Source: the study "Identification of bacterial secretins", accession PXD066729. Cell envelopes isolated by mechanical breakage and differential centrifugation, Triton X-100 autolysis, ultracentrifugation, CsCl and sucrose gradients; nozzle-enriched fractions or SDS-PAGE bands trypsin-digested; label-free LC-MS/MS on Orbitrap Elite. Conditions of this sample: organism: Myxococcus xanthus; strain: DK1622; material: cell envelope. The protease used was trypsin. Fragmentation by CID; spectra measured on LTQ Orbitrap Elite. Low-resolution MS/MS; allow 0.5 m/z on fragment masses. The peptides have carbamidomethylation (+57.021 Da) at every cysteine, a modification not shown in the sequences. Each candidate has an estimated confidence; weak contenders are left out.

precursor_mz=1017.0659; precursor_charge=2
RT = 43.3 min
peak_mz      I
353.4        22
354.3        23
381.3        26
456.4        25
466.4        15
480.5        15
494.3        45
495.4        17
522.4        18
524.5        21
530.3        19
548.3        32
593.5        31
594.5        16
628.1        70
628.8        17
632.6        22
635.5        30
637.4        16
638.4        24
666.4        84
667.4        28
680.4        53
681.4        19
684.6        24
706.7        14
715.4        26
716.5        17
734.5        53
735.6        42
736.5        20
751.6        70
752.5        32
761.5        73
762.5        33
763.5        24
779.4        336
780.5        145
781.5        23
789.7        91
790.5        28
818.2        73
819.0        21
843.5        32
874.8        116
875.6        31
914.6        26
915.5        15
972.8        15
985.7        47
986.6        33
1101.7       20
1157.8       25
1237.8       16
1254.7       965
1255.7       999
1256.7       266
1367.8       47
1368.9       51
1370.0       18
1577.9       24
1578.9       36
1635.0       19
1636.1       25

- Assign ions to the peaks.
  y_4 = 530.3 | y_6 +NA = 715.4 | y_7 +Q = 843.5 | y_8 +A = 914.6 | y_9 +A = 985.7 | y_11 +GD = 1157.8 | y_12 +P = 1254.7 | y_13 +L = 1367.8 | y_13^2+ = 684.6 | y_15 +PL = 1577.9 | y_15^2+ = 789.7 | y_16^2+ +G = 818.2 | y_17^2+ +L = 874.8 | b_4 = 456.4 | b_6 +PL = 666.4 | b_7 +L = 779.4 | b_3-H2O = 381.3 | b_7-H2O = 761.5 | b_11-H2O = 1101.7 | a_6 = 638.4 | a_7 = 751.6 | b_6 iso1 = 667.4 | b_7 iso1 = 780.5 | y_9 iso1 = 986.6

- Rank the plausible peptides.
  VWLGPLLPGDAAQNAELLR
Confidence in the match: 0.99
Could also be: none found

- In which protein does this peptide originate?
  Membrane protein (MXAN_1621, Q1DBV0, Myxococcus xanthus), residues 239 to 257.

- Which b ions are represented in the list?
  b4, b6 and b7.

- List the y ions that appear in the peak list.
  y4, y6, y7, y8, y9, y11, y12, y13, y15, y16 and y17.